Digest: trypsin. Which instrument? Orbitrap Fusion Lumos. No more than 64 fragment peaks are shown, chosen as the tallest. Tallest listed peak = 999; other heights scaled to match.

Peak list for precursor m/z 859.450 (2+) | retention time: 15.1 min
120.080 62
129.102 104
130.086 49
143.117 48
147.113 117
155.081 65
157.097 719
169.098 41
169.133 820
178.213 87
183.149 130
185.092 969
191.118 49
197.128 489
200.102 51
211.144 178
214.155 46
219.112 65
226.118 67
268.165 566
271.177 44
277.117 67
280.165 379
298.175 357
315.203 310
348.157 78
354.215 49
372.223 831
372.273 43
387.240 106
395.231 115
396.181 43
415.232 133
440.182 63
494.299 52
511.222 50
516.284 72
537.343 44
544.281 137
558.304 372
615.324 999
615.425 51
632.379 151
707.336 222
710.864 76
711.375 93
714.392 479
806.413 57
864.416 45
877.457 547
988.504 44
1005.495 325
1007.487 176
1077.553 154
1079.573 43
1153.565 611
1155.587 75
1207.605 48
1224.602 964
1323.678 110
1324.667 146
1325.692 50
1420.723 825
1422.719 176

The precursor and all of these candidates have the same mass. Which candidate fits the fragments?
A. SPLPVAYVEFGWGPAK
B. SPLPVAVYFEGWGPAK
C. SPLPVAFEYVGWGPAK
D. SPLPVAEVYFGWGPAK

It is C, SPLPVAFEYVGWGPAK.

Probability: 0.99
What each peak is: 147.113 y1+, 315.203 y3+, 372.223 y4+, 558.304 y5+, 615.324 y6+, 714.392 y7+, 877.457 y8+, 1153.565 y10+, 1224.602 y11+, 1323.678 y12+, 1420.723 y13+, 710.864 y13++, 185.092 b2+, 298.175 b3+, 395.231 b4+, 494.299 b5+, 129.102 y1-H2O+, 130.086 y1-NH3+, 354.215 y4-H2O+, 280.165 b3-H2O+, 157.097 a2+, 155.081 int(GP), 169.098 int(PA), 169.133 int(PV-CO), 183.149 int(PL-CO), 191.118 int(AF-CO), 197.128 int(PV), 211.144 int(PL), 219.112 int(AF), 226.118 int(GPA), 268.165 int(PVA), 277.117 int(FE), 348.157 int(AFE), 415.232 int(PVAF), 440.182 int(FEY), 707.336 int(PVAFEY), 120.080 F immonium